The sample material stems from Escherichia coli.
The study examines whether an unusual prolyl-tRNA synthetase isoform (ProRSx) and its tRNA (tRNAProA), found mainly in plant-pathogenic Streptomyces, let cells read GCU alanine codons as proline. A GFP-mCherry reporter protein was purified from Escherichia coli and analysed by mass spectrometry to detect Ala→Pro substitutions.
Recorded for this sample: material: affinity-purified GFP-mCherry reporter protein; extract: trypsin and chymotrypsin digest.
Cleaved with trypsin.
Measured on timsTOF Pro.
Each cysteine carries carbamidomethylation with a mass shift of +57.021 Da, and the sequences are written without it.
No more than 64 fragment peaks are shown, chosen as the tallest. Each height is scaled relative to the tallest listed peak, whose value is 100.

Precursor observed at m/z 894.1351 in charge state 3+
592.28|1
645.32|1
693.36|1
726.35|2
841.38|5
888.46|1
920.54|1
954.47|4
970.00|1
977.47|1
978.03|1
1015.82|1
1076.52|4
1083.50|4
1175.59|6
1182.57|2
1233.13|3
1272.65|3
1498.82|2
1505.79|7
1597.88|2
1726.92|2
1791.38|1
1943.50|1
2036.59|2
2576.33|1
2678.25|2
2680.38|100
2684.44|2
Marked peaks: {"y7+": 726.35, "y8+": 841.38, "y9+": 954.47, "y10+": 1083.50, "y11+": 1182.57, "y14+": 1505.79, "y23++": 1233.13, "b9+": 977.47, "b10+": 1076.52, "b11+": 1175.59, "b12+": 1272.65, "b13++": 693.36, "b14+": 1498.82, "b15+": 1597.88, "b16+": 1726.92, "b18++": 978.03, "y24-NH3+": 2576.33, "prec-NH3+++": 888.46, "prec+": 2680.38}
Best hit: SKGEELFT[Formyl]GVVPILVELDGDVNGHK
Posterior probability: 30%
Lower-ranked matches: S[Formyl]KGEELFTGVVPILVELDGDVNGHK - 5%
Too few site-determining ions to place the modification firmly.